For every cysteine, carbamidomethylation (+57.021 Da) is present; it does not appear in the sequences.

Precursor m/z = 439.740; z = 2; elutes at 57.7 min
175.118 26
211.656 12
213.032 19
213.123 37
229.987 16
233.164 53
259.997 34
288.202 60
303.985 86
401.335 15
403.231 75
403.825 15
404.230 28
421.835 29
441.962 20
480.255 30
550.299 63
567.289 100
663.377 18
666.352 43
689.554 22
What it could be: {"[Acetyl]-AVVSGTFR": "secure"}
Formula: C39H63N11O12
Monoisotopic mass: 877.4658 Da
Share of listed intensity explained: 29%
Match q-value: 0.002
Source protein: Cellular retinaldehyde-binding protein b (rlbp1b, Q6P027)
Position in protein: 2-9
Order not fixed by the main ion series: A1-V2, G5-F7
Fragment annotation:
mz,ion
175.118,y1
213.123,b2
480.255,y4
567.289,y5
666.352,y6

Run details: Taxonomy: Danio rerio. Cleaved with trypsin. MS instrument: Q Exactive HF | fragmentation: HCD.